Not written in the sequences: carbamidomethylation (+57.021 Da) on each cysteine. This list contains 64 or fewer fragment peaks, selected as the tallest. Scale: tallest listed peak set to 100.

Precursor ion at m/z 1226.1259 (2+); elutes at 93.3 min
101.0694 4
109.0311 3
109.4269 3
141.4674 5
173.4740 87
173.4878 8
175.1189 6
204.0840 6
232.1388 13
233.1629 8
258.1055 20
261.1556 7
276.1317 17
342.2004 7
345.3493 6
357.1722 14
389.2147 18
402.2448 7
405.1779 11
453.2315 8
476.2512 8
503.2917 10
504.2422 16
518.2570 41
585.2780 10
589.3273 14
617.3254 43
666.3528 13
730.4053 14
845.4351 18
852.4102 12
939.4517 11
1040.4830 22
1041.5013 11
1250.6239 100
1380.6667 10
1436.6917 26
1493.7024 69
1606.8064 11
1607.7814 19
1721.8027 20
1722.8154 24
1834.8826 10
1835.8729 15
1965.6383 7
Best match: IFQEVIDLGGEPITSGEYTGLGR (confidence 0.50); or IFQEVIDLGGEPITSGEYTGIGR (confidence 0.50)
Observed mass: 2450.237 Da
Peak assignments (first sequence):
101.0694 4 immonium Q
109.0311 3 n/a
109.4269 3 n/a
141.4674 5 n/a
173.4740 87 n/a
173.4878 8 n/a
175.1189 6 y1
204.0840 6 n/a
232.1388 13 y2
233.1629 8 a2
258.1055 20 internal QE
261.1556 7 b2
276.1317 17 internal FQ
342.2004 7 internal EVI
345.3493 6 n/a
357.1722 14 internal QEV
389.2147 18 b3
402.2448 7 y4
405.1779 11 n/a
453.2315 8 n/a
476.2512 8 n/a
503.2917 10 y5
504.2422 16 internal FQEV
518.2570 41 b4
585.2780 10 n/a
589.3273 14 a5
617.3254 43 b5
666.3528 13 y6
730.4053 14 b6
845.4351 18 b7
852.4102 12 y8
939.4517 11 y9
1040.4830 22 y10
1041.5013 11 n/a
1250.6239 100 y12
1380.6667 10 n/a
1436.6917 26 y14
1493.7024 69 y15
1606.8064 11 y16
1607.7814 19 n/a
1721.8027 20 y17
1722.8154 24 y17 M+1
1834.8826 10 y18
1835.8729 15 y18 M+1
1965.6383 7 n/a

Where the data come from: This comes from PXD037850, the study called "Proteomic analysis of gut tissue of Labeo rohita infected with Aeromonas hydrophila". The sample analysed here came from Labeo rohita. Proteomic comparison of intestine tissue of Labeo rohita (rohu) infected with Aeromonas hydrophila versus PBS-injected controls, sampled 48 hours after challenge. Label-free discovery proteomics on four pooled samples per group, with targeted SRM validation. Experimental condition: material: intestine tissue; treatment: vehicle (PBS injection); time: 48 hours post infection. Digestion of the proteins employed trypsin. Instrument = Orbitrap Fusion; fragmentation = HCD.